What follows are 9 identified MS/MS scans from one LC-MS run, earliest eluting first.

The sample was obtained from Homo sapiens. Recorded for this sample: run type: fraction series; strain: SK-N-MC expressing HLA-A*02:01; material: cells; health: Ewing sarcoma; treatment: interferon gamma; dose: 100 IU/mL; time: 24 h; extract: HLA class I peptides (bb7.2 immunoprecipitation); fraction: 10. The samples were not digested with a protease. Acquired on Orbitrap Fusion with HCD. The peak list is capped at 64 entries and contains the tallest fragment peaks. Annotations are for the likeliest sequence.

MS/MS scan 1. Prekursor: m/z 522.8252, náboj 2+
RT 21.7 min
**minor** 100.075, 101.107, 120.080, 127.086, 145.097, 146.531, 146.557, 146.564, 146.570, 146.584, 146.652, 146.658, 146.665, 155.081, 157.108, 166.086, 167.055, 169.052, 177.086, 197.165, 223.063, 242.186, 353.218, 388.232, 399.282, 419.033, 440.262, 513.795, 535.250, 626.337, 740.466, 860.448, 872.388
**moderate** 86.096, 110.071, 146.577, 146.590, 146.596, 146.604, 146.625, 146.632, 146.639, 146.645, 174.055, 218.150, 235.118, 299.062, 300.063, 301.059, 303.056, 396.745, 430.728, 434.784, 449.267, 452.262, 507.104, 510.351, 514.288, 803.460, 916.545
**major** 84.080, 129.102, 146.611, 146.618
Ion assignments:
84.080  imm K-NH3
86.096  imm L/I
101.107  a1
177.086  y2
242.186  b2
353.218  b3-NH3
434.784  b7^2
740.466  b6
803.460  y7
916.545  y8
Rank 1: KLQEKLKSA
Certainty: highly likely
Modified residues: none
Backbone bonds with an ion: 4 of 8
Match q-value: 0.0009

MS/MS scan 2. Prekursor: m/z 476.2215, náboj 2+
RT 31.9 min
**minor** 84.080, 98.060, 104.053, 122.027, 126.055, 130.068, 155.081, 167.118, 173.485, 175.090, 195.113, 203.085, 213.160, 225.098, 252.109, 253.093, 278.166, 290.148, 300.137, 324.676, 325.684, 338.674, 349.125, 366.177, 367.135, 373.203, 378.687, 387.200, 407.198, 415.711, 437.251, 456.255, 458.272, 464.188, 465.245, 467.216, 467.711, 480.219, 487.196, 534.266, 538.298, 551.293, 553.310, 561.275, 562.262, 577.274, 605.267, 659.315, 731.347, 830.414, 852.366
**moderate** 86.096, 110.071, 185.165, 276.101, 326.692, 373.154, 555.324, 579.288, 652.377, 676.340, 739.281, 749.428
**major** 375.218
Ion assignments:
86.096  imm L/I
110.071  imm H
122.027  y1
155.081  PG internal
167.118  PP-CO internal
185.165  a2
195.113  PP internal
213.160  b2
225.098  DH-CO internal
252.109  HN internal
253.093  DH internal
276.101  y3
290.148  b5^2
338.674  b6^2
366.177  LDH internal
367.135  DHN internal
373.154  y4
378.687  b7-NH3^2
387.200  b7^2
407.198  b8-NH3^2
415.711  b8^2
437.251  a4
464.188  DHNP internal
465.245  b4
467.216  prec-H2O^2
467.711  prec-NH3^2
480.219  LDHN internal
487.196  y5
551.293  a5
561.275  b5-H2O
562.262  b5-NH3
579.288  b5
659.315  b6-NH3
676.340  b6
739.281  y7
830.414  b8
852.366  y8
Rank 1: VLDHNPPGC
Certainty: almost certain
Modified residues: none
Backbone bonds with an ion: 7 of 8
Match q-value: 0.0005
Probably mixed in: MAPPPPRSV (2+), giving b2 203.085, b3 300.137, y4 458.272, y5 555.324, y6 652.377, y7 749.428

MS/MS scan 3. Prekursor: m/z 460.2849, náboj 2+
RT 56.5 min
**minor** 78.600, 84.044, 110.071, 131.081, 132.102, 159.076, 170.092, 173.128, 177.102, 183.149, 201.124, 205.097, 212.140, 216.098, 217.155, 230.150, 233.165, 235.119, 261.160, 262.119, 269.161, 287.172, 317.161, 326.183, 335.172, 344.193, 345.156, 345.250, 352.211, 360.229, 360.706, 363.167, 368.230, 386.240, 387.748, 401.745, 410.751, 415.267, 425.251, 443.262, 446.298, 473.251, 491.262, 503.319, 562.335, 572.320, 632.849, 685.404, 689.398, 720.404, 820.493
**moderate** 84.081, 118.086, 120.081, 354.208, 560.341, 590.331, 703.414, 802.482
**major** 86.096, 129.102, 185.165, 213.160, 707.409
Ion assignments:
84.081  imm K-NH3
86.096  imm L/I
118.086  y1
120.081  imm F
131.081  GT-CO internal
159.076  GT internal
177.102  FG-CO internal
185.165  a2
205.097  FG internal
212.140  TK-H2O internal
213.160  b2
216.098  GGT internal
217.155  y2
230.150  TK internal
233.165  IF-CO internal
261.160  IF internal
262.119  FGG internal
269.161  GTK-H2O internal
287.172  GTK internal
344.193  GGTK internal
345.250  y3
352.211  b7^2
354.208  y7^2
360.229  b3
363.167  FGGT internal
386.240  GTKV internal
401.745  b8^2
410.751  y8^2
446.298  y4
503.319  y5
560.341  y6
685.404  b7-H2O
689.398  y7-H2O
703.414  b7
707.409  y7
802.482  b8
820.493  y8
Rank 1: VIFGGTKVV
Certainty: almost certain
Modified residues: none
Backbone bonds with an ion: 8 of 8
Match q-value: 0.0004

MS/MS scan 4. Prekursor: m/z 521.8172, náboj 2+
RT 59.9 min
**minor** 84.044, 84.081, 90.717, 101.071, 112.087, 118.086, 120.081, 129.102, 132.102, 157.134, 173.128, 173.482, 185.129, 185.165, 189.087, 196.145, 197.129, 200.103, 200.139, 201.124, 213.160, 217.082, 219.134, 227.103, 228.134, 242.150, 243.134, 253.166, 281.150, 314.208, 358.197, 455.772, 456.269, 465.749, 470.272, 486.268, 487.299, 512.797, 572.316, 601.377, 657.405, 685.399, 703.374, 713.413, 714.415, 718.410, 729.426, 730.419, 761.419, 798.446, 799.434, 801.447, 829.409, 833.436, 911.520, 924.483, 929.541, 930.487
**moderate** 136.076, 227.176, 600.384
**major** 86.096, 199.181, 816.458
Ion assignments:
84.044  imm E-H2O
86.096  imm L/I
101.071  imm Q
112.087  imm R-NH3
132.102  y1
173.128  IS-CO internal
189.087  SE-CO internal
199.181  a2
200.103  AQ internal
201.124  IS internal
217.082  SE internal
227.176  b2
242.150  y2-H2O
243.134  y2-NH3
314.208  b3
456.269  b8^2
470.272  y4-NH3
486.268  SEIR internal
487.299  y4
600.384  y5
729.426  y6
798.446  y7-H2O
799.434  y7-NH3
816.458  y7
929.541  y8
Rank 1: IISEIRAQL
Certainty: almost certain
Modified residues: none
Backbone bonds with an ion: 6 of 8
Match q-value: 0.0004

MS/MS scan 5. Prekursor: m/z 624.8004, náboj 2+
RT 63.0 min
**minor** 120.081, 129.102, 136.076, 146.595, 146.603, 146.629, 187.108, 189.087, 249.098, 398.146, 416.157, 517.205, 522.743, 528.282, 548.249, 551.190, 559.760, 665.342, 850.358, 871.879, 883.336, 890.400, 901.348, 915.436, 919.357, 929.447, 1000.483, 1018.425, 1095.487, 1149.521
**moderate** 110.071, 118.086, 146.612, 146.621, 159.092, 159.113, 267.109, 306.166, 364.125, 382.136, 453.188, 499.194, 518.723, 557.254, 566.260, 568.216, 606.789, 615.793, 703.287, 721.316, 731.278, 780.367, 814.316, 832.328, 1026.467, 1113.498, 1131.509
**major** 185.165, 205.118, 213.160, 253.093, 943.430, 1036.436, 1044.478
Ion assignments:
110.071  imm H
118.086  y1
136.076  imm Y
159.092  imm W
185.165  a2
187.108  y2-H2O
189.087  TS internal
205.118  y2
213.160  b2
249.098  EH-H2O internal
253.093  HD internal
267.109  EH internal
306.166  y3
364.125  EHD-H2O internal
382.136  EHD internal
416.157  HDY internal
453.188  WEH internal
517.205  HDYT internal
518.723  y8^2
522.743  b8^2
528.282  b4
557.254  b9-H2O^2
566.260  b9^2
568.216  WEHD internal
615.793  prec-H2O^2
665.342  b5
721.316  y6
780.367  b6
850.358  y7
915.436  a7
943.430  b7
1018.425  y8-H2O
1026.467  b8-H2O
1036.436  y8
1044.478  b8
1113.498  b9-H2O
1131.509  b9
1149.521  y9
Rank 1: VIWEHDYTSV
Certainty: almost certain
Modified residues: none
Backbone bonds with an ion: 9 of 9
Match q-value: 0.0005

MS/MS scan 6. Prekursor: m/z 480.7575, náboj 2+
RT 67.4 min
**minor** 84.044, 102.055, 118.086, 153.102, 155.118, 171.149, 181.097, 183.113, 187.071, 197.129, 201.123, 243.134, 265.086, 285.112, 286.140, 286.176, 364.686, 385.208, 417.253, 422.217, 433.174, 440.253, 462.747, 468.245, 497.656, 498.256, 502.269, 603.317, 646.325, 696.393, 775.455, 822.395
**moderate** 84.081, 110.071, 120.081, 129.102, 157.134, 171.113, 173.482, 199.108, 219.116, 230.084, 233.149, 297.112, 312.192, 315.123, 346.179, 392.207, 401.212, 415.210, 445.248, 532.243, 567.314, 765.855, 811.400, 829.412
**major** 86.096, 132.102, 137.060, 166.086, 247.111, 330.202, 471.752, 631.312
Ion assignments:
84.044  imm E-H2O
86.096  imm L/I
102.055  imm E
132.102  y1
171.113  PT-CO internal
181.097  PT-H2O internal
183.113  b2-CH4SO
187.071  GE internal
199.108  PT internal
219.116  a2
233.149  y2
247.111  b2
286.140  VGE internal
312.192  y3-H2O
330.202  y3
346.179  b3
385.208  VVGE internal
417.253  a4
445.248  b4
471.752  prec-H2O^2
498.256  y5-H2O
502.269  b5
567.314  b6-CH4SO
603.317  a6
631.312  b6
696.393  y7-H2O
811.400  b8-H2O
829.412  b8
Rank 1: VM[+15.9949]VVGEPTL
Certainty: almost certain
Modified residues: oxidation on M2
Backbone bonds with an ion: 7 of 8
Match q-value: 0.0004

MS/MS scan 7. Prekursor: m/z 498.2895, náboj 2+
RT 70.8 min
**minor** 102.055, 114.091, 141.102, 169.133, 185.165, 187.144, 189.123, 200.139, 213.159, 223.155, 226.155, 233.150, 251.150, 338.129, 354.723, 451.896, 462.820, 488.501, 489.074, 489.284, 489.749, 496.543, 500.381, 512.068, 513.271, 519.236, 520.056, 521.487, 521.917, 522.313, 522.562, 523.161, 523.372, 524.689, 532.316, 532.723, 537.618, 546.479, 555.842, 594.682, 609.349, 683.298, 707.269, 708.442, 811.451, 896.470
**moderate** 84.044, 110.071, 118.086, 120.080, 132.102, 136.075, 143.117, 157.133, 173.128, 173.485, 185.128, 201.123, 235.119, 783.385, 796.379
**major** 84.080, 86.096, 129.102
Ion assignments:
84.080  imm K-NH3
86.096  imm L/I
110.071  imm H
114.091  y1-H2O
132.102  y1
157.133  a2
185.128  b2
233.150  y2
338.129  CPH internal
354.723  y6^2
489.284  prec-H2O^2
708.442  y6
811.451  y7
Rank 1: ALCPHLKTL
Certainty: highly likely
Modified residues: none
Backbone bonds with an ion: 4 of 8
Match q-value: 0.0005

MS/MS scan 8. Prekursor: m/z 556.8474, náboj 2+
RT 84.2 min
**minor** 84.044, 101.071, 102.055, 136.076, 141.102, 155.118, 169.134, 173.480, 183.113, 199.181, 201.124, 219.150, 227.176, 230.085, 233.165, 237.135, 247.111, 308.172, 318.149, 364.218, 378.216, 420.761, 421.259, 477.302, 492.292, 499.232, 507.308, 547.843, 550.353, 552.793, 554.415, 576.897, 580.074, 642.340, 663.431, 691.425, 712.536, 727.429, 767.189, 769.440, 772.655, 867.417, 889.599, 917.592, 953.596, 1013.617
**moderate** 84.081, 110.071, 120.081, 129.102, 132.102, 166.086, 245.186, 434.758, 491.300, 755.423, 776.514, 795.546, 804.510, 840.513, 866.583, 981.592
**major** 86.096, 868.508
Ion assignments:
86.096  imm L/I
132.102  y1
183.113  b2-CH4SO
227.176  y2-H2O
245.186  y2
247.111  b2
318.149  b3
378.216  b7^2
434.758  b8^2
491.300  b9^2
507.308  y9^2
547.843  prec-H2O^2
642.340  b6
691.425  b7-CH4SO
727.429  a7
755.423  b7
795.546  y7
804.510  b8-CH4SO
840.513  a8
866.583  y8
868.508  b8
917.592  b9-CH4SO
953.596  a9
981.592  b9
1013.617  y9
Rank 1: VM[+15.9949]APRALLLL
Certainty: almost certain
Modified residues: oxidation on M2
Backbone bonds with an ion: 7 of 9
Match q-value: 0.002

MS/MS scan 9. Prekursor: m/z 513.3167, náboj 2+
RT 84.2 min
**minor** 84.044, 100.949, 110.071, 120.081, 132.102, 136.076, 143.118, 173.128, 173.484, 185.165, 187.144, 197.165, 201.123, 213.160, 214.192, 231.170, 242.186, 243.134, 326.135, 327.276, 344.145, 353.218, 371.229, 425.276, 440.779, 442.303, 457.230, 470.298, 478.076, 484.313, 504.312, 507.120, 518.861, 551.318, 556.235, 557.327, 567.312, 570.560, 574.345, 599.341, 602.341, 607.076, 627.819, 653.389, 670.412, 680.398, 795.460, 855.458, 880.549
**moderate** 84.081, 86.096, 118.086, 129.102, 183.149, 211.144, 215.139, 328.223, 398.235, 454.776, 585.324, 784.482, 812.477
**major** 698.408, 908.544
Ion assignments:
84.044  imm E-H2O
84.081  imm K-NH3
86.096  imm L/I
118.086  y1
183.149  IP-CO internal
211.144  IP internal
213.160  y2-H2O
214.192  a2
215.139  LE-CO internal
231.170  y2
242.186  b2
243.134  LE internal
326.135  EVD-H2O internal
328.223  y3
344.145  EVD internal
353.218  b3-H2O
371.229  b3
398.235  b7^2
442.303  a4
454.776  b8^2
457.230  LEVD internal
470.298  b4
504.312  prec-H2O^2
557.327  a5
567.312  b5-H2O
585.324  b5
670.412  a6
680.398  b6-H2O
698.408  b6
795.460  b7
880.549  a8
908.544  b8
Rank 1: KLEVDIPLV
Certainty: almost certain
Modified residues: none
Backbone bonds with an ion: 7 of 8
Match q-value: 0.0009